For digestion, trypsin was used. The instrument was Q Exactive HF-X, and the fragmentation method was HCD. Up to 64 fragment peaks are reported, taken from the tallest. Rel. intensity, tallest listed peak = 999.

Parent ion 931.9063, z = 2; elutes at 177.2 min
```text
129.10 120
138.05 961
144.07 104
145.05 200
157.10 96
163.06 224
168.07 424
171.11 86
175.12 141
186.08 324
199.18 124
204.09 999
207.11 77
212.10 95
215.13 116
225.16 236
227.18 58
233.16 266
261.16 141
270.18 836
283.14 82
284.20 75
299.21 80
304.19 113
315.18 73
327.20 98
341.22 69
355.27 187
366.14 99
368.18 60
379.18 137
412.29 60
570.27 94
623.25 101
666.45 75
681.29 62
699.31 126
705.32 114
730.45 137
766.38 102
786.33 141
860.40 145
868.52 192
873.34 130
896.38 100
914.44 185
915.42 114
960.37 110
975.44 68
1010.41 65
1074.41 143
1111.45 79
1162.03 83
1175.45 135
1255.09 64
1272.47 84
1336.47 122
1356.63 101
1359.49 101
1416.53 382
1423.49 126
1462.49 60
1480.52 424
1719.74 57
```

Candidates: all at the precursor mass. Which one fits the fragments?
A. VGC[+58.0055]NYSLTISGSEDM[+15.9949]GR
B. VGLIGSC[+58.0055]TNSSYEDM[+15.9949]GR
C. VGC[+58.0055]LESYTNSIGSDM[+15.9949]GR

B

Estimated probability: 90%
Annotation: {"270.18": "b3", "1480.52": "y13", "1416.53": "y13-CH4SO", "1074.41": "y9", "175.12": "y1", "379.18": "y3", "1175.45": "y10", "873.34": "y7", "1423.49": "y12", "1336.47": "y11", "129.10": "a2", "960.37": "y8", "623.25": "y5", "157.10": "b2", "284.20": "internal GLI", "315.18": "y3-CH4SO", "341.22": "internal GLIG", "1010.41": "y9-CH4SO", "1462.49": "y13-H2O"}